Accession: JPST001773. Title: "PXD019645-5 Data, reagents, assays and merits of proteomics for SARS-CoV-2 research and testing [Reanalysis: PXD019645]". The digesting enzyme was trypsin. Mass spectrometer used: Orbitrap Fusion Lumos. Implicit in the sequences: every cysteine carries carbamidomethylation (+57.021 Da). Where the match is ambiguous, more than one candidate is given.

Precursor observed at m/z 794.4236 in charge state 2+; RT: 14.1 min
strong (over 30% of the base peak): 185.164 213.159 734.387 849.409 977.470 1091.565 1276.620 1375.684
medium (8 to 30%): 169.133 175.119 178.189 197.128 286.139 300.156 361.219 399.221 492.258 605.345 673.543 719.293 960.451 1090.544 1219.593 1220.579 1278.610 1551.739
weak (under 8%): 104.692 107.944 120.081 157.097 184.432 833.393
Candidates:
- LVVGELQDELMSVR, probability 0.99
Modified residues: none; Monoisotopic mass: 1586.8338 Da; Error: -0.7 ppm; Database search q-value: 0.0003; Stretches of unproven order: L1-V2, S12-V13
Assignments:
157.097 → internal VG
175.119 → y1
185.164 → a2
213.159 → b2
286.139 → internal VGE
300.156 → internal GEL
361.219 → y3
399.221 → internal VGEL
492.258 → y4
605.345 → y5
734.387 → y6
849.409 → y7
960.451 → y8-NH3
977.470 → y8
1090.544 → y9
1219.593 → y10
1276.620 → y11
1375.684 → y12